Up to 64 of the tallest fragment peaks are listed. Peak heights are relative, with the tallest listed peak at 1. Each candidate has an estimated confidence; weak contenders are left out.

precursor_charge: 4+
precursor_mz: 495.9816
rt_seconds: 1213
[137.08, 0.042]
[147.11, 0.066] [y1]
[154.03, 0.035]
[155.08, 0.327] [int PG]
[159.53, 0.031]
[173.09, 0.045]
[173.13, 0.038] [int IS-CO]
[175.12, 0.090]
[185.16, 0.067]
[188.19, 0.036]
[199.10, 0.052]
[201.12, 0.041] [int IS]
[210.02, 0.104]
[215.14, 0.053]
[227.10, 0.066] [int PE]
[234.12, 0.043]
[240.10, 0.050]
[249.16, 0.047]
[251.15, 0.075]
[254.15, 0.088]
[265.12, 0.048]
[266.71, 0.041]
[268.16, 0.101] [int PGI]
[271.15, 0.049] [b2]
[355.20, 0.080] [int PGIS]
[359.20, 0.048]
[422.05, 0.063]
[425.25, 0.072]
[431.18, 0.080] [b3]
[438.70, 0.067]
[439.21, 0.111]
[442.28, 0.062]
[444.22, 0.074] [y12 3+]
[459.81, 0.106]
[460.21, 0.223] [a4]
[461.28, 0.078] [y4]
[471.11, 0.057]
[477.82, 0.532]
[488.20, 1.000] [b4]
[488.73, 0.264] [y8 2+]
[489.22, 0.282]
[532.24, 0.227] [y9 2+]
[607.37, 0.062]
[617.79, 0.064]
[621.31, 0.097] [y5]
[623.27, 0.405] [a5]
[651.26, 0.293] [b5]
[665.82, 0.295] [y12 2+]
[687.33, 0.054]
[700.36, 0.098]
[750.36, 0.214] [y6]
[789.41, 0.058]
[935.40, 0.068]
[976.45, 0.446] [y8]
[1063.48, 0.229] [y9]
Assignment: RNC(+57.02)GYPGISPEEC(+57.02)ASRK (99%)
Modifications: carbamidomethylation on C3 and carbamidomethylation on C13 | Chemical formula: C80H129N27O28S2 | Theoretical neutral mass: 1979.8942 Da | Error: +1.6 ppm | Backbone bonds with an ion: 10 of 16 | From protein: Trefoil factor 2 (TFF2, Q03403)

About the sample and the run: Sample species: Homo sapiens. Experimental condition: material: urine; method: MStern blot, Q Exactive, 75 min gradient, DDA. Proteins were cut into peptides with trypsin. Fragmented by HCD.